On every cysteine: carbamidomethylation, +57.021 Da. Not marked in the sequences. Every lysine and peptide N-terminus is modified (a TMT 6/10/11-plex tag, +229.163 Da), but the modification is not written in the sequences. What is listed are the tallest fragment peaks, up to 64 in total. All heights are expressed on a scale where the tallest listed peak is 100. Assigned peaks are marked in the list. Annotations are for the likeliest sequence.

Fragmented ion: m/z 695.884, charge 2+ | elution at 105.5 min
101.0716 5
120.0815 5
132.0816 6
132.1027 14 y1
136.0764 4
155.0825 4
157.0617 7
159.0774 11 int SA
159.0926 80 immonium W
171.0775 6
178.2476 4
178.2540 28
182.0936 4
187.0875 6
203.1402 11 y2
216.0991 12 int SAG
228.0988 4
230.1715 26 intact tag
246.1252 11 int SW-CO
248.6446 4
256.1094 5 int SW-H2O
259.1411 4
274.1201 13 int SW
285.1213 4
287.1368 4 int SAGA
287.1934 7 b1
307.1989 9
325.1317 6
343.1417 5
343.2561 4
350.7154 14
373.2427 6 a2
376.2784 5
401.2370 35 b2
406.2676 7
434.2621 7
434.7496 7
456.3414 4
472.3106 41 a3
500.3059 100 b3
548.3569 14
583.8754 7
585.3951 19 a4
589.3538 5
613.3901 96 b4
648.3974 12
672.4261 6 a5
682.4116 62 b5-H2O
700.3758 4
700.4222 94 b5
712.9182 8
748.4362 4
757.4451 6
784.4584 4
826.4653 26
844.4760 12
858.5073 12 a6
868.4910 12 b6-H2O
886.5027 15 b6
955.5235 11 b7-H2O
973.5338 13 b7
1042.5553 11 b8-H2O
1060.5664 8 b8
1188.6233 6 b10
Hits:
1. GNVISWSSAGAL [confident]
Theoretical neutral mass: 1389.7455 Da; Intensity explained: 74%; Bond coverage: 10 of 11; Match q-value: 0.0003; Protein match: Small ribosomal subunit protein uS11 (rpsK, B8G1Z2); Species: Desulfitobacterium hafniense; Neutral mass: 1389.753 Da; Order not shown by the fragments: A9-G10

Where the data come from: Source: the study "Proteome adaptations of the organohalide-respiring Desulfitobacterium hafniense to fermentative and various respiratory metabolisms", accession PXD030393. organism=Desulfitobacterium hafniense DCB-2. Conditions of this sample: strain: DCB-2; material: cells; extract: OFF-Gel peptide fraction; fraction: 07. Protease for the digest: trypsin. How were the spectra acquired? On Orbitrap Fusion Lumos, using HCD.